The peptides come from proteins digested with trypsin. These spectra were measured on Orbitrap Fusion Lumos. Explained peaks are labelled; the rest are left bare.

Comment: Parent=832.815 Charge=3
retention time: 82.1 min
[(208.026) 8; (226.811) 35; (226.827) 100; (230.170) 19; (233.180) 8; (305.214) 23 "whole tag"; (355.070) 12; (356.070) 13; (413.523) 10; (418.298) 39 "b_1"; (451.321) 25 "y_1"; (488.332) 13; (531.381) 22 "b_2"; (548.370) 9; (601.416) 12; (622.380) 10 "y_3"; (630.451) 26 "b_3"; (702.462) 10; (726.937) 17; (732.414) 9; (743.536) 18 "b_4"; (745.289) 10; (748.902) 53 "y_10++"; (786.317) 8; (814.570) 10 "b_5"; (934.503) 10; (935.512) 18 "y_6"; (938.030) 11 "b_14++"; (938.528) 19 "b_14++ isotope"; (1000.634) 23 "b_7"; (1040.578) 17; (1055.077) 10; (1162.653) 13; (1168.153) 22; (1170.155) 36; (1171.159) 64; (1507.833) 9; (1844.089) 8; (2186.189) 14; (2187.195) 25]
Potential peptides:
#1 [TMTpro]-ILVIAADERYLPTDNGK[TMTpro] - very strong, 99%
Modifications: a TMTpro tag on the N-terminus and a TMTpro tag on K17 | Formula: C100[13C]14H188N24[15N]4O33 | Monoisotopic mass: 2495.4245 Da | Bond coverage: 9 of 16 | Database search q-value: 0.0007